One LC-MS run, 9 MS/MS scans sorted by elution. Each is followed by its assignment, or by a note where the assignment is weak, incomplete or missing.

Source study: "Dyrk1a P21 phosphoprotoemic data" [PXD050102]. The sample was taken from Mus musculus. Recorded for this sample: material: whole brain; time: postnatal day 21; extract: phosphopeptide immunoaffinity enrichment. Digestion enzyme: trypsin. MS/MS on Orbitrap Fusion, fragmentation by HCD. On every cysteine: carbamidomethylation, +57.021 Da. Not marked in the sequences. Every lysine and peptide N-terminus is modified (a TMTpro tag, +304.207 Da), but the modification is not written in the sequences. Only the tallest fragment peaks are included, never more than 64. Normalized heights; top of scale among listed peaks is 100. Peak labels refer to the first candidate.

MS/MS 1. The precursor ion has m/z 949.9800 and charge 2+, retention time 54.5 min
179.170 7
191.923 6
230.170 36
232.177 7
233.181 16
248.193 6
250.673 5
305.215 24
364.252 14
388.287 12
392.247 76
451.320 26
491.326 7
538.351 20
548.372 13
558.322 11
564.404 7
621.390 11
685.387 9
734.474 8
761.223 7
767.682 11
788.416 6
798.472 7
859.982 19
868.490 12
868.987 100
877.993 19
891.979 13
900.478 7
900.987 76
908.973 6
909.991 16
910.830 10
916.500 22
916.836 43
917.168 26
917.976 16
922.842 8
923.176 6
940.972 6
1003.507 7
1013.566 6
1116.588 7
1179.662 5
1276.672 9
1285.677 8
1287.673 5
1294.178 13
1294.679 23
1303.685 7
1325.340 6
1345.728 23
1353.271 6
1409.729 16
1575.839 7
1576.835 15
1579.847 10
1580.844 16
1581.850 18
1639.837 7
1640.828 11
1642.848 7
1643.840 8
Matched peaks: 451.320: y1 | 538.351: y2 | 685.387: y3 | 798.472: y4 | 1013.566: y6 | 392.247: b1 | 621.390: y3-CH4SO | 734.474: y4-CH4SO | 1179.662: y8-CH4SO | 1409.729: y10-H3PO4 | 558.322: b3-H3PO4 | 788.416: b5-H3PO4 | 1003.507: b7-H3PO4 | 1116.588: b8-H3PO4 | 364.252: a1 | 900.987: precursor-H3PO4++ | 917.976: precursor-CH4SO++ | 940.972: precursor-H2O++ | 305.215: intact tag
Proposed peptides:
1) SPS[Phospho]TESQLM[Oxidation]SK	medium
2) SPST[Phospho]ESQLM[Oxidation]SK	very low
The fragments leave the site open.
Species: Mus musculus
Precursor neutral mass: 1897.945 Da

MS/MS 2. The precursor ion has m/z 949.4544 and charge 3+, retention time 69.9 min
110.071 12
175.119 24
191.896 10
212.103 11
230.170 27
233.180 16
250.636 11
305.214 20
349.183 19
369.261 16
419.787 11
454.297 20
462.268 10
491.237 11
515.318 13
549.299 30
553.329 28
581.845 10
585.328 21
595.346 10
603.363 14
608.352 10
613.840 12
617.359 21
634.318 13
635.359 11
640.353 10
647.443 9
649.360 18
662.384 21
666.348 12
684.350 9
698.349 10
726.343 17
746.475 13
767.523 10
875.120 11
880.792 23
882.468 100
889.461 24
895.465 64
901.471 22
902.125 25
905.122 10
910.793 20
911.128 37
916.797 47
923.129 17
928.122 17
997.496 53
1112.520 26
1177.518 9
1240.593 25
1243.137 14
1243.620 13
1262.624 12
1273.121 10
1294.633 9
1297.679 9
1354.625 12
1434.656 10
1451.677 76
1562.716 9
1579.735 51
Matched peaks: 175.119: y1 | 349.183: y3 | 462.268: y4 | 549.299: y5 | 662.384: y6 | 882.468: y8 | 997.496: y9 | 1112.520: y10 | 1240.593: y11 | 1354.625: y12 | 1451.677: y13 | 726.343: y13++ | 1579.735: y15 | 369.261: b1++ | 419.787: b2++ | 634.318: b5++ | 698.349: b7++ | 1434.656: y13-NH3 | 1562.716: y15-NH3 | 454.297: b3-H3PO4++ | 585.328: b5-H3PO4++ | 613.840: b6-H3PO4++ | 649.360: b7-H3PO4++ | 916.797: precursor-H3PO4+++ | 928.122: precursor-CH4SO+++ | 212.103: int. PN | 305.214: intact tag
Proposed peptides:
1) KTS[Phospho]M[Oxidation]DGAPNQDDGYLSLSSR	fairly high
Species: Mus musculus
Precursor neutral mass: 2845.341 Da

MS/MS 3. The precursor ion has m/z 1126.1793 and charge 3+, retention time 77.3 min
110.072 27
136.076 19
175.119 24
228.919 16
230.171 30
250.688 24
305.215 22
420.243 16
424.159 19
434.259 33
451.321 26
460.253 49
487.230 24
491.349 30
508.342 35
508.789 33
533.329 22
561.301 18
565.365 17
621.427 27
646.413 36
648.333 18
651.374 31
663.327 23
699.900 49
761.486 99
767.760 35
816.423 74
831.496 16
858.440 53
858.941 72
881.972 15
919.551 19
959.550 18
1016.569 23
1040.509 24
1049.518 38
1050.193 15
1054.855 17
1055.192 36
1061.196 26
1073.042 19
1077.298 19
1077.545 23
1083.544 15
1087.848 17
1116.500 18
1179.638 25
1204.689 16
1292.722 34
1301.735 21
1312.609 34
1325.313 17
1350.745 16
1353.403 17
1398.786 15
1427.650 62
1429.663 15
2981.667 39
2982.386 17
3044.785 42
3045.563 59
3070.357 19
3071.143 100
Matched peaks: 175.119: y1 | 460.253: y4 | 561.301: y5 | 648.333: y6 | 816.423: y8 | 434.259: b1 | 533.329: b2 | 646.413: b3 | 831.496: b5 | 959.550: b6 | 1016.569: b7 | 1179.638: b8 | 1292.722: b9 | 858.440: b14++ | 1083.544: y11-H3PO4 | 1049.518: b18-H3PO4++ | 110.072: imm(H) | 136.076: imm(Y) | 305.215: intact tag | 858.941: b14++ isotope
Proposed peptides:
1) EVLGQQGYIGHGGDPSS[Phospho]EPTS[Phospho]PASTPSTR	low
2) EVLGQQGYIGHGGDPS[Phospho]SEPTS[Phospho]PASTPSTR	very low
3) EVLGQQGYIGHGGDPSS[Phospho]EPT[Phospho]SPASTPSTR	very low
The fragments leave the site open.
Species: Mus musculus
Precursor neutral mass: 3375.516 Da

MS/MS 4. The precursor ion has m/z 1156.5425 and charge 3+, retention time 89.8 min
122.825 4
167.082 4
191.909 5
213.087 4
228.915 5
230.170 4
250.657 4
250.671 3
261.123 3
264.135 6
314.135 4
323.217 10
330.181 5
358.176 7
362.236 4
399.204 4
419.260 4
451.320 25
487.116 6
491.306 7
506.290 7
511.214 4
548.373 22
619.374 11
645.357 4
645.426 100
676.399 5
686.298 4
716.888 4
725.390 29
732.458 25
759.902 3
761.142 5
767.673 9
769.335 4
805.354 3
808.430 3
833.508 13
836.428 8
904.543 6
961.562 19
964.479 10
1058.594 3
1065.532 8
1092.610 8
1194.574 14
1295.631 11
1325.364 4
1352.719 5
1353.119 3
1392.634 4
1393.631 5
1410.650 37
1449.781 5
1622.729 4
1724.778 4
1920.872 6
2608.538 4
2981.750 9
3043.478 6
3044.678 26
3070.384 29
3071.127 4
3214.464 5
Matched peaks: 451.320: y1 | 548.373: y2 | 645.426: y3 | 323.217: y3++ | 732.458: y4 | 833.508: y5 | 904.543: y6 | 961.562: y7 | 1092.610: y8 | 1352.719: y10 | 1449.781: y11 | 725.390: y11++ | 362.236: b1 | 419.260: b2 | 506.290: b3 | 619.374: b4 | 676.399: b5 | 836.428: b6 | 964.479: b7 | 1065.532: b8 | 1194.574: b9 | 1295.631: b10 | 1410.650: b11 | 1622.729: b13 | 759.902: y12-H3PO4++ | 1392.634: b11-H2O | 1393.631: b11-NH3 | 1920.872: b16-H3PO4 | 808.430: a6 | 213.087: int. DP | 261.123: int. PY | 314.135: int. TDP | 358.176: int. PPY
Proposed peptides:
1) GGSLGCQTETDPDTQS[Phospho]PPYMGATSPPK	fairly high
Species: Mus musculus
Precursor neutral mass: 3466.606 Da

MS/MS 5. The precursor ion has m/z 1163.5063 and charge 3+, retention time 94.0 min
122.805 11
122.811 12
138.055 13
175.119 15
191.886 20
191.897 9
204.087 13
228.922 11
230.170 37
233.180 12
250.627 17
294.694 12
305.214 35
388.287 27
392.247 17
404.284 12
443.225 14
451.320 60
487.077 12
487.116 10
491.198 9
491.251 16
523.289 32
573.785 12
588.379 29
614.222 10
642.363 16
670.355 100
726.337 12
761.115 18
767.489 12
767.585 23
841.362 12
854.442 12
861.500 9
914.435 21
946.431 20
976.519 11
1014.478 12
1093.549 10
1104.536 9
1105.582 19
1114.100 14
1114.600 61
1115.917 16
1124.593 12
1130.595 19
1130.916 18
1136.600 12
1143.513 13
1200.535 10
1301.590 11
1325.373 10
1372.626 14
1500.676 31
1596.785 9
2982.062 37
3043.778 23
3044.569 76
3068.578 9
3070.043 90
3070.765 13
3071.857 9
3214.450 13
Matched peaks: 451.320: y1 | 588.379: y2 | 294.694: y2++ | 861.500: y4 | 976.519: y5 | 392.247: b1 | 523.289: b2 | 670.355: b3 | 854.442: b5 | 1014.478: b6 | 1143.513: b7 | 1200.535: b8 | 1301.590: b9 | 1372.626: b10 | 1500.676: b11 | 726.337: y10-H3PO4++ | 642.363: a3 | 305.214: intact tag
Proposed peptides:
1) SMFPSCEGTAQPLDNS[Phospho]M[Oxidation]GDSDCLHK	medium
2) SMFPSCEGTAQPLDNSM[Oxidation]GDS[Phospho]DCLHK	very low
The fragments leave the site open.
Species: Mus musculus
Precursor neutral mass: 3487.497 Da

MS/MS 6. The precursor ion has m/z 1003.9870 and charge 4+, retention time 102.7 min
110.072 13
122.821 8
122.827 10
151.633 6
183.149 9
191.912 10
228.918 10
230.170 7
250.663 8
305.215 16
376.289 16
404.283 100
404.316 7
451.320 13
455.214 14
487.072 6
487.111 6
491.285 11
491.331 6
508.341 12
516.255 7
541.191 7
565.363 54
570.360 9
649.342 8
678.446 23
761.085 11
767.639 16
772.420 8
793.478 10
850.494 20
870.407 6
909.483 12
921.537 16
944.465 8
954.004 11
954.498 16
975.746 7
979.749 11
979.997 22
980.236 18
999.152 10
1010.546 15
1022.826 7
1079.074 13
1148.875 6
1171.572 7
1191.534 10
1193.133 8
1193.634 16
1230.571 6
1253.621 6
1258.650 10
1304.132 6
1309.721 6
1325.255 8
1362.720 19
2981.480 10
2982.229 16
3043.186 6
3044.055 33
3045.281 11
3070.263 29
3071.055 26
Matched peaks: 451.320: y1 | 508.341: y2 | 565.363: y3 | 678.446: y4 | 793.478: y5 | 850.494: y6 | 921.537: y7 | 1309.721: y10 | 954.004: y15++ | 1010.546: y16++ | 1079.074: y17++ | 1193.133: y19++ | 1362.720: y22++ | 404.283: b1 | 870.407: b5 | 570.360: b3-H3PO4 | 772.420: b5-H3PO4 | 944.465: b7-H3PO4 | 1191.534: b9-H3PO4 | 376.289: a1 | 455.214: int. PLED | 110.072: imm(H) | 305.215: intact tag | 954.498: y15++ isotope | 1193.634: y19++ isotope
Proposed peptides:
1) VPS[Phospho]SDGDSCPLEDLHLSRPQEPYQAGDLGGK	medium
2) VPSS[Phospho]DGDSCPLEDLHLSRPQEPYQAGDLGGK	very low
The fragments leave the site open.
Precursor neutral mass: 4011.919 Da

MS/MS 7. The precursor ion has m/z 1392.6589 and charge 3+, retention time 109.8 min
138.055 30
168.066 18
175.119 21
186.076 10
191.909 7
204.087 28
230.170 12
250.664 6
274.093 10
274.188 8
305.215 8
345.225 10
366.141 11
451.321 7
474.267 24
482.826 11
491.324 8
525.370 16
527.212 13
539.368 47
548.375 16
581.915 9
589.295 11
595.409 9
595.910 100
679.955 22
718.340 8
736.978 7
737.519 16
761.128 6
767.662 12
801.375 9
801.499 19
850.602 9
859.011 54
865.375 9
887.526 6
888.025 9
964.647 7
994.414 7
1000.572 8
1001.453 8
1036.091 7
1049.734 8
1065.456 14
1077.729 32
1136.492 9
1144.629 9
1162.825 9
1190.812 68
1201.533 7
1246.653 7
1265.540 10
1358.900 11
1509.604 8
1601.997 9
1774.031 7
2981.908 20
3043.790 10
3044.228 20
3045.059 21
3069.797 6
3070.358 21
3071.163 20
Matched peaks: 175.119: y1 | 274.188: y2 | 345.225: y3 | 474.267: y4 | 589.295: y5 | 718.340: y6 | 865.375: y7 | 994.414: y8 | 1065.456: y9 | 1136.492: y10 | 1265.540: y11 | 1509.604: y13 | 737.519: b1 | 850.602: b2 | 964.647: b4 | 482.826: b4++ | 1077.729: b5 | 539.368: b5++ | 1190.812: b6 | 595.910: b6++ | 1358.900: b8 | 679.955: b8++ | 736.978: b10++ | 1601.997: b11 | 801.499: b11++ | 801.375: y7-CH4SO | 1001.453: y9-CH4SO | 1201.533: y11-CH4SO | 1049.734: a5 | 1162.825: a6 | 305.215: intact tag
Proposed peptides:
1) KLGGLLPAGGENGPEATDVS[Phospho]DEDEAAEM[Oxidation]EDEAVR	low
2) KLGGLLPAGGENGPEAT[Phospho]DVSDEDEAAEM[Oxidation]EDEAVR	very low
The fragments leave the site open.
Species: Mus musculus
Precursor neutral mass: 4174.955 Da

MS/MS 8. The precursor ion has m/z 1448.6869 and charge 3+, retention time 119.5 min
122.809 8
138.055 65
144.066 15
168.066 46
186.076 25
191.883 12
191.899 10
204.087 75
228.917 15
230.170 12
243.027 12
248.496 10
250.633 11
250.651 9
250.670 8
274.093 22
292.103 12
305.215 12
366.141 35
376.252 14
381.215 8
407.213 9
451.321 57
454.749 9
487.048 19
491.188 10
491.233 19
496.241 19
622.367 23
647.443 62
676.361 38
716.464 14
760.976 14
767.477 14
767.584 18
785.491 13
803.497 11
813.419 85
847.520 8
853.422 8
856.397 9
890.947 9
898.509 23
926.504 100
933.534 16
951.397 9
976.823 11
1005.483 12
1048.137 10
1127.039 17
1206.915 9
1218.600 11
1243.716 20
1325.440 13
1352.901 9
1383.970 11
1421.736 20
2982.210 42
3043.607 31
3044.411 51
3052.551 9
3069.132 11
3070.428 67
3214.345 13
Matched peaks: 451.321: y1 | 647.443: y3 | 376.252: b1 | 676.361: b4 | 813.419: b5 | 407.213: b5++ | 926.504: b6 | 1421.736: b11 | 890.947: b14++ | 716.464: y4-H3PO4 | 803.497: y5-H3PO4 | 454.749: b6-H2O++ | 898.509: a6 | 381.215: int. PPVS | 491.188: int. FDNN | 496.241: int. PPVSD | 305.215: intact tag
Proposed peptides:
1) AQGDHLPPVSDPFDNNNQIAYVDQSDSVDSS[Phospho]PVK	fairly high
Species: Mus musculus
Precursor neutral mass: 4343.039 Da

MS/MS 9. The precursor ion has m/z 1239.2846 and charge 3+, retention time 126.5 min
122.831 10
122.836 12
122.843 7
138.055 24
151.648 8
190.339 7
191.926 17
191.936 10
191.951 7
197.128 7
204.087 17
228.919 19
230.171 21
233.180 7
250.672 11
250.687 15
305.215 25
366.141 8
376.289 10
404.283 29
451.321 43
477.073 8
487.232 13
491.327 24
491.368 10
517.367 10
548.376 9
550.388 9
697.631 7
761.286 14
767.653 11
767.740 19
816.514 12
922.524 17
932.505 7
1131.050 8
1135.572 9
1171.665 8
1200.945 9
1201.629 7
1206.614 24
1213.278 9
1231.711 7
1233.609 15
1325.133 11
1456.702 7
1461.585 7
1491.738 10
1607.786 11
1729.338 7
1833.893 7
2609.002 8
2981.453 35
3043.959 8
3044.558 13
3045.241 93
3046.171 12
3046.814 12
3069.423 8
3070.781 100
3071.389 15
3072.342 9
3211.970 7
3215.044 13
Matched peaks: 451.321: y1 | 550.388: y2 | 1171.665: y9 | 404.283: b1 | 517.367: b2 | 816.514: b5 | 1833.893: b14 | 1607.786: y28-H3PO4++ | 1131.050: b18-H3PO4++ | 376.289: a1 | 1206.614: precursor-H3PO4+++ | 1233.609: precursor-NH3+++ | 305.215: intact tag
Proposed peptides:
1) VLLGEEEALEDDSESRS[Phospho]DVSSSAFAASVK	low
2) VLLGEEEALEDDSES[Phospho]RSDVSSSAFAASVK	very low
3) VLLGEEEALEDDS[Phospho]ESRSDVSSSAFAASVK	very low
4) VLLGEEEALEDDSESRSDVS[Phospho]SSAFAASVK	very low
The fragments leave the site open.
Species: Mus musculus
Precursor neutral mass: 3714.832 Da